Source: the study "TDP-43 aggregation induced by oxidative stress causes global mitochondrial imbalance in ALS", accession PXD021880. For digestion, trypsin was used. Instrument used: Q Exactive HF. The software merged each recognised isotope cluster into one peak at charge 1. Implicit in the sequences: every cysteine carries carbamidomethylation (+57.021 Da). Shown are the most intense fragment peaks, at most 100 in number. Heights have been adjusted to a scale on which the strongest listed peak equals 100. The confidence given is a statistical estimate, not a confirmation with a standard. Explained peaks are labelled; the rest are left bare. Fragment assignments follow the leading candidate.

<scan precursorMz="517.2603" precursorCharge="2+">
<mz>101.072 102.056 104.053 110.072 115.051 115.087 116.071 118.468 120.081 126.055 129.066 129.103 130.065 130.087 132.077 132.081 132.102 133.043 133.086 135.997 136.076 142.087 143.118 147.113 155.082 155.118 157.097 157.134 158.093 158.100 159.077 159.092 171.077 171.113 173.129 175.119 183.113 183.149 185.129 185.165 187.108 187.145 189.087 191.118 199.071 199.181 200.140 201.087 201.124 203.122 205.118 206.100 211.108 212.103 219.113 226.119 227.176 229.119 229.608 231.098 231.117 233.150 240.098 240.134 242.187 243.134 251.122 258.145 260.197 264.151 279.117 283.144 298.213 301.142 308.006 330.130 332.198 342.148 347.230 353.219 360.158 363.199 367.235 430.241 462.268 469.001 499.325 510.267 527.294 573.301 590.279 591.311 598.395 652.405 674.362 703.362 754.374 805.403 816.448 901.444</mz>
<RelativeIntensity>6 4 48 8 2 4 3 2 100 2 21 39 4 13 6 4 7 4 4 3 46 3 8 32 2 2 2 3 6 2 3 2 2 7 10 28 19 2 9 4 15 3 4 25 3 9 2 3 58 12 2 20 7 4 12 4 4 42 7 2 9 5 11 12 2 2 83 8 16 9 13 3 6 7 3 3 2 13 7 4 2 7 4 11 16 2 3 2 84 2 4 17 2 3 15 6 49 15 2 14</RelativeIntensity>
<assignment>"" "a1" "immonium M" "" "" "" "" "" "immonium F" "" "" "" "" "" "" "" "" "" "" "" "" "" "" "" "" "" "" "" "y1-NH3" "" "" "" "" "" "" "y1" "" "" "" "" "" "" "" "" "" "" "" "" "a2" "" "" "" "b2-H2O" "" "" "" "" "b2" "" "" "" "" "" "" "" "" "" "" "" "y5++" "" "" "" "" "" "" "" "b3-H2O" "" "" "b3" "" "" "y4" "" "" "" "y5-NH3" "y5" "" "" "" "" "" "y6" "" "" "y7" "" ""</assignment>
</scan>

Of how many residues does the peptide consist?
Residue count: 9.

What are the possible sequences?
EVMFPPGTR
How sure: 0.99

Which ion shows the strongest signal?
The signal at m/z 120.081 corresponds to immonium F, namely the immonium ion of phenylalanine.